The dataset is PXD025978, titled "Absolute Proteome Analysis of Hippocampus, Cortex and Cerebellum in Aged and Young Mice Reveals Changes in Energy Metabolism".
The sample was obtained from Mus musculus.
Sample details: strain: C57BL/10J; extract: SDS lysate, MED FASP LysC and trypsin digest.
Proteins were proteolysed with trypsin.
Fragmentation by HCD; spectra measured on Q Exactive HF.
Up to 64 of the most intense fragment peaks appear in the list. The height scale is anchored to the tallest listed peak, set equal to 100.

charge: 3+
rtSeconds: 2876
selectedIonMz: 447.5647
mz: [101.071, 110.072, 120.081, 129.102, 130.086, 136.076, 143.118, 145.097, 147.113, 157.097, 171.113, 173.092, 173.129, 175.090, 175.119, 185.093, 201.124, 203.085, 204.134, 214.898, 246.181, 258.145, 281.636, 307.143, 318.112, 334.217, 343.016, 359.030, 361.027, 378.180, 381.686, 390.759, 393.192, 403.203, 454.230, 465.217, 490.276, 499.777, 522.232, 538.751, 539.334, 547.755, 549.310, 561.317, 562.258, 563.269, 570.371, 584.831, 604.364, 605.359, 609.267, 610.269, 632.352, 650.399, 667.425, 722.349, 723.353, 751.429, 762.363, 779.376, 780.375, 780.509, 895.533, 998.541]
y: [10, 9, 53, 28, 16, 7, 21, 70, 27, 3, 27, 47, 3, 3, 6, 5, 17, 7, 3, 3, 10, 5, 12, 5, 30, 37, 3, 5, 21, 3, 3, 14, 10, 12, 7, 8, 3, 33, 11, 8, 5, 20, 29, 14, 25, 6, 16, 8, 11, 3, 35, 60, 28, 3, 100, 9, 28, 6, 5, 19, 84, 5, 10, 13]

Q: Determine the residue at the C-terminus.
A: K (lysine).

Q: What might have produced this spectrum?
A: RYVAAAFPSACGK
Estimated confidence: almost certain

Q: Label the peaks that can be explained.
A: 120.081 imm F | 129.102 y1-H2O | 130.086 y1-NH3 | 136.076 imm Y | 147.113 y1 | 204.134 y2 | 281.636 y6(2+) | 307.143 y3 | 378.180 y4 | 381.686 y8-H2O(2+) | 465.217 y5 | 490.276 b4 | 561.317 b5 | 562.258 y6 | 632.352 b6 | 762.363 y8-H2O | 780.375 y8
Likely also present: LGLSEMSR [z=2] - 171.113 b2 | 175.119 y1 | 393.192 y3 | 522.232 y4 | 609.267 y5 | 722.349 y6 | 779.376 y7